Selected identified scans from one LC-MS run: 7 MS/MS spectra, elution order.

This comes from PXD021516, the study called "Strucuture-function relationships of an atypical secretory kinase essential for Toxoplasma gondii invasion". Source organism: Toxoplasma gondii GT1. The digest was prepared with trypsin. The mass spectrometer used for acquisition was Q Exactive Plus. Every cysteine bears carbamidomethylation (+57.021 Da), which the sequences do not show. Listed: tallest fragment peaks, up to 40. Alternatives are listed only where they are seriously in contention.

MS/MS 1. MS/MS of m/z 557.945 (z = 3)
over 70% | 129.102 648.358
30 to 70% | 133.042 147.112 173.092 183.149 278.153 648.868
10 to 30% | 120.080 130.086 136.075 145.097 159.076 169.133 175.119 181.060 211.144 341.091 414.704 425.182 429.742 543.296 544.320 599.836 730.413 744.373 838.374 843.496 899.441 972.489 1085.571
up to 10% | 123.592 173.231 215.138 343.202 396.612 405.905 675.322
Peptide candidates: {"ESCPLLDICRPSPK": "fairly confident, 90%"}
Modifications: only the fixed ones
Residues whose order the peaks leave open: E1-C3, D7-I8, C9-P13
Labelled peaks: 129.102 y1-H2O; 130.086 y1-NH3; 133.042 immonium C(cam); 147.112 y1; 543.296 y9²⁺; 599.836 y10²⁺; 648.358 y11²⁺; 744.373 y6; 972.489 y8; 1085.571 y9

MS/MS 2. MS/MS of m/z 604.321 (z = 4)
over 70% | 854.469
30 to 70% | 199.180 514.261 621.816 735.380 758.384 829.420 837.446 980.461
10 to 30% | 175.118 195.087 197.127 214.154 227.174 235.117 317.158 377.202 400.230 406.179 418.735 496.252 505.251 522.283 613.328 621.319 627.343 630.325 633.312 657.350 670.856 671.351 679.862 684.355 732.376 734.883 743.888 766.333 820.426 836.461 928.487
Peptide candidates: {"QLLLDRDPHGNVQVAMIHTEK": "confident, 99%"}
Modifications: none
Residues whose order the peaks leave open: Q1-D7, H9-N11, T19-K21
Labelled peaks: 195.087 internal-HG; 199.180 internal-LL-CO; 214.154 a2; 227.174 internal-LL; 235.117 internal-PH; 377.202 y3; 406.179 internal-PHGN; 418.735 b7-H2O²⁺; 496.252 y4-H2O; 505.251 internal-PHGNV; 514.261 y4; 621.319 b11-H2O²⁺; 621.816 b11-NH3²⁺; 627.343 y5; 630.325 b11²⁺; 633.312 internal-PHGNVQ; 670.856 b12-H2O²⁺; 671.351 b12-NH3²⁺; 679.862 b12²⁺; 732.376 y13²⁺; 734.883 b13-H2O²⁺; 735.380 b13-NH3²⁺; 743.888 b13²⁺; 758.384 y6; 820.426 b15-NH3²⁺; 829.420 y7; 836.461 b7-H2O; 837.446 b7-NH3; 854.469 b7; 928.487 y8

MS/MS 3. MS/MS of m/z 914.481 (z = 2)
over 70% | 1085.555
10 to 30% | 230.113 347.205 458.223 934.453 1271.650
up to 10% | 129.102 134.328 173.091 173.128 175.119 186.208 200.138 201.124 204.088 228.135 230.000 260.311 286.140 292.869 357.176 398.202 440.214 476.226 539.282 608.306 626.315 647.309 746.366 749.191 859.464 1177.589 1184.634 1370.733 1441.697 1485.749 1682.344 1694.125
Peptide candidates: {"TAGLDVSVPELVANDTAR": "fairly confident, 90%"}
Modifications: none
Residues whose order the peaks leave open: T1-A2, P9-E10, A13-D15, T16-A17
Labelled peaks: 173.091 b2; 175.119 y1; 230.113 b3; 286.140 internal-GLD; 347.205 y3; 357.176 internal-AGLD; 440.214 b5-H2O; 458.223 b5; 539.282 b6-H2O; 626.315 b7-H2O; 647.309 y6; 746.366 y7; 859.464 y8; 1085.555 y10; 1184.634 y11; 1271.650 y12; 1370.733 y13; 1485.749 y14

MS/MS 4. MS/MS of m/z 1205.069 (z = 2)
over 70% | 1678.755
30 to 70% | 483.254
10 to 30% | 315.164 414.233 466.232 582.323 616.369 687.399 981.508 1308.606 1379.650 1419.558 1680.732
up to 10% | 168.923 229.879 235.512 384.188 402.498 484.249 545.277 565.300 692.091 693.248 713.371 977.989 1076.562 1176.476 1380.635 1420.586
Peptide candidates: {"GTGVVMSVPSDAPDDYMALQDIK": "fairly confident, 90%"}
Modifications: none
Residues whose order the peaks leave open: G1-V4, S7-V8, P9-D11, P13-D15, Y16-M17, L19-K23
Labelled peaks: 315.164 b4; 414.233 b5; 545.277 b6; 616.369 y5; 687.399 y6; 693.248 internal-PDDYMA; 713.371 b8-H2O; 981.508 y8; 1308.606 y11; 1379.650 y12; 1678.755 y15

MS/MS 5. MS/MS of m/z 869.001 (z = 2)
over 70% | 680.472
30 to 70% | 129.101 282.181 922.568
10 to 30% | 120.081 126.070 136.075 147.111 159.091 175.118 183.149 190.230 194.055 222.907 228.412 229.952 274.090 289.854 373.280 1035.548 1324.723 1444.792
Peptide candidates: {"VTVLCLENGAPPILIK": "fairly confident, 90%"}
Modifications: only the fixed ones
Residues whose order the peaks leave open: V1-L4, C5-E7, N8-A10, P11-I13
Labelled peaks: 129.101 y1-H2O; 147.111 y1; 282.181 b3-H2O; 373.280 y3; 680.472 y6; 922.568 y9; 1324.723 y12

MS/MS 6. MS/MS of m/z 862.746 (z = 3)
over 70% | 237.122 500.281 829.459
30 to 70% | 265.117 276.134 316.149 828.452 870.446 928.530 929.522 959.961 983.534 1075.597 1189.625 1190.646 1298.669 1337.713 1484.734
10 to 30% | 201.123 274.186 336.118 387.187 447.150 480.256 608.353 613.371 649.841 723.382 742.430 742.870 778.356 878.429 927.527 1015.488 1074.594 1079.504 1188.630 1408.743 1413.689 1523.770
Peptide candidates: {"TYFQQYGDVADSEVLFDKFTGR": "confident, 99%"}
Modifications: none
Residues whose order the peaks leave open: T1-Y2, F3-Q5, G7-V9, S12-V14, F19-R22
Labelled peaks: 237.122 a2; 265.117 b2; 336.118 internal-YGD; 480.256 y4; 608.353 y5; 649.841 y11²⁺; 723.382 y6; 742.870 y13²⁺; 870.446 y7; 878.429 y16²⁺; 959.961 y17²⁺; 983.534 y8; 1015.488 y18-NH3²⁺; 1079.504 y19-NH3²⁺; 1298.669 y11; 1413.689 y12; 1484.734 y13
Probably co-isolated: SIDAFNFVSQLPEVR, 2+, precursor 861.45. Ions: 201.123 b2; 274.186 y2; 316.149 b3; 387.187 b4; 500.281 y4; 828.452 y7; 927.527 y8; 1074.594 y9; 1188.630 y10

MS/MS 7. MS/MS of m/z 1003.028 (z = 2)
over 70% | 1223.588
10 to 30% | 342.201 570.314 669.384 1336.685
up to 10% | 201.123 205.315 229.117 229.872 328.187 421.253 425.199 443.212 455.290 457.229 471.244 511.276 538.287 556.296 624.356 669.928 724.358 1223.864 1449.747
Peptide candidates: {"EVVDLLLPLSSDSTDFVR": "fairly confident, 90%"}
Modifications: none
Residues whose order the peaks leave open: E1-V2, P8-D12, S13-D15, F16-R18
Labelled peaks: 201.123 a2; 229.117 b2; 328.187 b3; 342.201 internal-DLL; 421.253 y3; 425.199 b4-H2O; 443.212 b4; 538.287 b5-H2O; 556.296 b5; 669.384 b6; 724.358 y6; 1223.588 y11; 1336.685 y12; 1449.747 y13